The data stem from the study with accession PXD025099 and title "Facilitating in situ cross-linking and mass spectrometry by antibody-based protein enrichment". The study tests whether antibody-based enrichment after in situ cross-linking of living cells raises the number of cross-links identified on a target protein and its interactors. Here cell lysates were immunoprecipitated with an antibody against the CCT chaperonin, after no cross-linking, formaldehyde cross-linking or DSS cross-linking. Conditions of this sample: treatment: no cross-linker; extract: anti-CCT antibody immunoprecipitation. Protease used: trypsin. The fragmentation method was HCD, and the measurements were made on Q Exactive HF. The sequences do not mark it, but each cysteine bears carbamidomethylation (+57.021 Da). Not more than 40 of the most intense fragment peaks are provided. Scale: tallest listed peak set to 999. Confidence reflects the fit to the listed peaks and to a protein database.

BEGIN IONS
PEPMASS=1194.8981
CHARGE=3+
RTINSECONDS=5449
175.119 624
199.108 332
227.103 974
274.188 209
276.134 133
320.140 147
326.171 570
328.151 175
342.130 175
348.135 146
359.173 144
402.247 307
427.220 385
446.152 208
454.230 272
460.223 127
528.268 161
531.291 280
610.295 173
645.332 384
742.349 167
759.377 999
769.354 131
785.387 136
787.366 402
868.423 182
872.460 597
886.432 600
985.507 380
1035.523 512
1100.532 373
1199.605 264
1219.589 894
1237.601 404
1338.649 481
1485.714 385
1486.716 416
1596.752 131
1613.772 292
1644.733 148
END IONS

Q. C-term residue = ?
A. R, that is, arginine.

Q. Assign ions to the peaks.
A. 175.119 = y1; 199.108 = b2; 227.103 = int(PE); 274.188 = y2; 276.134 = int(QF); 326.171 = int(PEV); 328.151 = b3; 342.130 = int(DPE); 359.173 = int(CVV); 402.247 = y3; 427.220 = b4; 446.152 = int(SQDD); 454.230 = int(PEVQ); 460.223 = int(VTCV); 528.268 = b5; 531.291 = y4; 610.295 = y9-H2O++; 645.332 = y5; 742.349 = y6-NH3; 759.377 = y6; 769.354 = b7-H2O; 787.366 = b7; 868.423 = b8-H2O; 872.460 = y7; 886.432 = b8; 985.507 = b9; 1035.523 = y8; 1100.532 = b10; 1199.605 = b11; 1219.589 = y9-H2O; 1237.601 = y9; 1338.649 = y10; 1485.714 = y11; 1486.716 = y11 isotope; 1596.752 = y12-NH3; 1613.772 = y12; 1644.733 = b15

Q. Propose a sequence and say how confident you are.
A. TPEVTCVVVDVSQDDPEVQFTW[+15.9949]YINNEQVR [0.90]

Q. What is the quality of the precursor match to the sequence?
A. Calculated m/z: 1194.8946; error: +2.9 ppm.